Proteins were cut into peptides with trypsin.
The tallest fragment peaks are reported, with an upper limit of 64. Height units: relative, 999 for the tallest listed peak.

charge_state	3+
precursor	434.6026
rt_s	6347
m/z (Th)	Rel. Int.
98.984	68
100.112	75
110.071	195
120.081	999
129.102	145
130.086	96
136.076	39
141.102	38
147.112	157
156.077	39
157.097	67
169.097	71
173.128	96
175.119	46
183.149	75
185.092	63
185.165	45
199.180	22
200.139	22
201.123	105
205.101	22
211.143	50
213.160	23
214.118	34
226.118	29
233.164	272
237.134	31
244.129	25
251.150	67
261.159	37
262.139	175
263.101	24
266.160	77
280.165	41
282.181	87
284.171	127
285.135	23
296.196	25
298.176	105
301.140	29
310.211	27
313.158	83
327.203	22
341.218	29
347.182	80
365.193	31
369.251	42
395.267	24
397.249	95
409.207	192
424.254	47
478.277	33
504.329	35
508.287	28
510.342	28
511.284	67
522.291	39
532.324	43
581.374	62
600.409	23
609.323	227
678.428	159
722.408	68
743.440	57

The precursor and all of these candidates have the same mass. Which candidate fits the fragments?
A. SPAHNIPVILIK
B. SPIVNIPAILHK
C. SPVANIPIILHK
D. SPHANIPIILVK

(B)
b and y ions matched to peaks: 2 for A, 9 for B, 5 for C and 2 for D.

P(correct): 99%
Explained peaks:
m/z 110.07: Imm-H
m/z 129.10: y1-H2O
m/z 130.09: y1-NH3
m/z 147.11: y1
m/z 157.10: a2
m/z 185.09: b2
m/z 266.16: y2-H2O
m/z 280.17: b3-H2O
m/z 282.18: internal-IPA
m/z 284.17: y2
m/z 298.18: b3
m/z 310.21: internal-PIV
m/z 327.20: internal-IVN
m/z 369.25: a4
m/z 395.27: internal-IPAI
m/z 397.25: b4
m/z 424.25: internal-PIVN
m/z 510.34: y4
m/z 511.28: b5
m/z 532.32: internal-PAILH
m/z 581.37: y5
m/z 678.43: y6